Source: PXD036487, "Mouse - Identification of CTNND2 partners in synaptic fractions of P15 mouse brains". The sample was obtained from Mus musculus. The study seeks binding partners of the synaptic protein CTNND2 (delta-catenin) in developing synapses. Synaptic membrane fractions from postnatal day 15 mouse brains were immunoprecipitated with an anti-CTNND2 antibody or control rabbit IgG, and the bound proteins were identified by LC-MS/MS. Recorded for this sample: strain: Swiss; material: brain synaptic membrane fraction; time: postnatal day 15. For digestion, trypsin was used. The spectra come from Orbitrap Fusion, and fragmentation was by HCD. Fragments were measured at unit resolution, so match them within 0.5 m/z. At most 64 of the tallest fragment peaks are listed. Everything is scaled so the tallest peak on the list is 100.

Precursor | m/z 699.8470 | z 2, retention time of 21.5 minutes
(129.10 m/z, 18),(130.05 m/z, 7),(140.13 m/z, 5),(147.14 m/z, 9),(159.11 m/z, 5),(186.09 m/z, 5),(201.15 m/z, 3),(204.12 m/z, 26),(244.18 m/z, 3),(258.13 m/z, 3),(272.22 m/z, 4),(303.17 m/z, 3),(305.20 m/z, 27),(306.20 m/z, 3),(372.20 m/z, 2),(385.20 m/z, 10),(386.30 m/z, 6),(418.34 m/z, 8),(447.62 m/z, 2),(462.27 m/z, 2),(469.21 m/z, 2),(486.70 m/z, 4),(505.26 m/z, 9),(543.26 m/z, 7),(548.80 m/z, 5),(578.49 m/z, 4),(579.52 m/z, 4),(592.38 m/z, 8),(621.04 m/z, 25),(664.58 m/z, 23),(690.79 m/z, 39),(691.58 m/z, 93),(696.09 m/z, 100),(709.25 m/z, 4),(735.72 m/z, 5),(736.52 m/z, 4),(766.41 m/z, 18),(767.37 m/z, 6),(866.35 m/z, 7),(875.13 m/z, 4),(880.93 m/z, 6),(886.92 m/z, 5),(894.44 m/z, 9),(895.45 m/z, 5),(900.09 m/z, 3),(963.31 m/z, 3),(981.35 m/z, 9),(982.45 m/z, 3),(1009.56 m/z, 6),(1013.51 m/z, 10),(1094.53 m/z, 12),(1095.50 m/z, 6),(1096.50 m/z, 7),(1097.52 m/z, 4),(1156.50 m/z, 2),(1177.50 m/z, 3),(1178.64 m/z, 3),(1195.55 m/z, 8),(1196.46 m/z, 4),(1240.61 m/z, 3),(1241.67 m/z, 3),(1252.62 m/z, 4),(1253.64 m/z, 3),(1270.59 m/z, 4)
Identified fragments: 129.10 (y1-H2O); 147.14 (y1); 159.11 (b2); 186.09 (y2-H2O); 204.12 (y2); 303.17 (b4); 305.20 (y3); 372.20 (b5-H2O); 418.34 (y4); 505.26 (b6); 548.80 (y11++); 592.38 (y12++); 621.04 (y13++); 664.58 (y14++); 690.79 (precursor-H2O++); 766.41 (y8); 767.37 (y8 M+1); 894.44 (y9); 895.45 (y9 M+1); 981.35 (b11); 982.45 (b11 M+1); 1009.56 (y10); 1094.53 (b12); 1095.50 (b12 M+1); 1096.50 (y11); 1097.52 (y11 M+1); 1177.50 (b13-H2O); 1195.55 (b13); 1196.46 (b13 M+1); 1240.61 (y13); 1252.62 (b14); 1253.64 (b14 M+1)
Match: ASGSSDKGGSFLTGK
Conf.: 99%
Molecular formula: C58H95N17O23; Calculated mass: 1397.6787 Da; Error: +0.6 ppm; Intensity explained: 50%; Bond coverage: 11 of 14; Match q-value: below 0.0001; From protein: WD repeat-containing protein 7 (Wdr7, Q920I9); Residues: 723-737; Taxon: Mus musculus; Stretches of unproven order: G8-F11